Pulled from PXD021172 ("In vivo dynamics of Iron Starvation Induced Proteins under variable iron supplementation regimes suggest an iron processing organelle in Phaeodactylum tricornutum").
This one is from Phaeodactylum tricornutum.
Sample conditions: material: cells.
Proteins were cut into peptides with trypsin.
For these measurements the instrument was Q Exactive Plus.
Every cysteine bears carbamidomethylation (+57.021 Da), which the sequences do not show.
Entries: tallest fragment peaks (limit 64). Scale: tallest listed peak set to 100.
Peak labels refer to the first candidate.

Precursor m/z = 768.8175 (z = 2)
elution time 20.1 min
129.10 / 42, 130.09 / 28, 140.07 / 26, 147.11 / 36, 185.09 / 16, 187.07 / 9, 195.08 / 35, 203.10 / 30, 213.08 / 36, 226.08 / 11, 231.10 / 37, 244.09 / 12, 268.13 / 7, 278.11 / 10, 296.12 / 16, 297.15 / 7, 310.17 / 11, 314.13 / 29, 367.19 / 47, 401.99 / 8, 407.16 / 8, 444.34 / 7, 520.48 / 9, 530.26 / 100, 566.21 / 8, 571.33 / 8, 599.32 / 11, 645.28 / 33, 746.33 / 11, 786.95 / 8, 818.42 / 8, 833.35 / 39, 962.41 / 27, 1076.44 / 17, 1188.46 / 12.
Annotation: 147.11 y1 +K; 310.17 y2 +Y; 367.19 y3 +G; 530.26 y4 +Y; 645.28 y5 +N(+0.98); 746.33 y6 +T; 833.35 y7 +S; 962.41 y8 +E; 1076.44 y9 +N; 231.10 b2 +ET; 129.10 y1-H2O; 130.09 y1-NH3; 1188.46 y10-NH3; 213.08 b2-H2O; 314.13 b3-H2O; 203.10 a2; 226.08 internal EN-H2O; 244.09 internal EN
Plausible peptides:
1. ETTENESTN(+0.98)YGYK, secure, 99%
PTMs: deamidation on N9; Precursor mass error: -3.8 ppm; Matched intensity: 73%; Cleavages seen: 10 of 12; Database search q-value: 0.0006; Protein: Photosystem II protein D1 (psbA, A0T0G9); Protein positions: 226-238; Taxon: Phaeodactylum tricornutum; Observed mass: 1535.620 Da; Residues whose order the peaks leave open: E1-T2, T3-E4